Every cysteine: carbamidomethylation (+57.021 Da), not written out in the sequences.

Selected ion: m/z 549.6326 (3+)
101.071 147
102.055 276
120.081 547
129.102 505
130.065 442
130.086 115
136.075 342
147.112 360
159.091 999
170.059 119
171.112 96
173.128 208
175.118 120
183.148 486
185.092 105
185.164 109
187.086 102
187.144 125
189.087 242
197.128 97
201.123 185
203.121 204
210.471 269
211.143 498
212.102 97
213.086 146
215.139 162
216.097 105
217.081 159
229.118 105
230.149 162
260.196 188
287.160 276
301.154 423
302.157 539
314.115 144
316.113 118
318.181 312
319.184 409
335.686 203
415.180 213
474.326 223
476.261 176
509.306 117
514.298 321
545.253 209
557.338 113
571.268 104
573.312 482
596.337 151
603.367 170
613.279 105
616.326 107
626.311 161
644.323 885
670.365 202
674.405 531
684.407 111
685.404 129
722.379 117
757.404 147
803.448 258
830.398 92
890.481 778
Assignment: TKADEVISEAETLLK
Est. probability: 99%
Elemental formula: C71H123N17O27
Calculated mass: 1645.8774 Da
Precursor mass error: -0.9 ppm
Intensity explained: 34%
Backbone bonds with an ion: 11 of 14
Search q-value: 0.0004
Termini: one end was not made by the enzyme
Fragment ions: 644.323 = b6 | 890.481 = y8 | 674.405 = y6 | 129.102 = y1-H2O | 147.112 = y1 | 102.055 = imm. E | 803.448 = y7 | 474.326 = y4 | 415.180 = ADEV internal | 545.253 = b5 | 260.196 = y2 | 603.367 = y5 | 230.149 = b2 | 626.311 = b6-H2O | 757.404 = b7 | 187.144 = y3^2+ | 316.113 = ADE internal | 130.086 = y1-NH3 | 616.326 = a6

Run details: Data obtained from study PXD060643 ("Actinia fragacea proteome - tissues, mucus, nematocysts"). Sample from Actinia fragacea. Conditions of this sample: material: nematocysts; extract: SDT buffer protein extract, trypsin digest. The peptides come from proteins digested with trypsin. The instrument used was Q Exactive HF.